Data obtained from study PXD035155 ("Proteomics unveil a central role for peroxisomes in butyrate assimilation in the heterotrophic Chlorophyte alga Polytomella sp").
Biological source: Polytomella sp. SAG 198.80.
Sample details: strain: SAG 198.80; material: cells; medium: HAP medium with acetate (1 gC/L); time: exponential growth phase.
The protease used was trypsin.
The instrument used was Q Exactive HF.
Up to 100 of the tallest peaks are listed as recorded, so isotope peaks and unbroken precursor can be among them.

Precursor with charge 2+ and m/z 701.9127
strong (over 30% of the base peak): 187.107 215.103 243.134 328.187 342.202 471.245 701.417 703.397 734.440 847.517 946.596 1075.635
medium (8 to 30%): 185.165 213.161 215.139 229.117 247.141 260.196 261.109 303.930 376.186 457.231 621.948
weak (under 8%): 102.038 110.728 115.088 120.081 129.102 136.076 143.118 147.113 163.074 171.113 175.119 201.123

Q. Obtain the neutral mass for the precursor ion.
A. Using (m/z − 1.00728) × 2, the mass is 1401.811 Da.

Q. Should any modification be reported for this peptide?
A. No reportable modification.

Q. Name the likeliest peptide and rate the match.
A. DVIEVLEVFVLK (0.99)

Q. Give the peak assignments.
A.
1075.64	y(9)+
946.60	y(8)+
734.44	y(6)+
243.13	int IE
187.11	a(2)+
342.20	int VIE
215.10	b(2)+
471.25	int EVLE
328.19	b(3)+
376.19	int EVF
457.23	b(4)+
260.20	y(2)+
229.12	int EV
215.14	int IE-CO
185.17	int VI-CO
247.14	int VF
213.16	int VI
201.12	int EV-CO
120.08	F immonium
129.10	y(1)-H2O+
147.11	y(1)+

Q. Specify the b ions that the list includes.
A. b2, b3 and b4.

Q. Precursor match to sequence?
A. The calculated value is m/z 701.9132, and the resulting error is -0.8 ppm.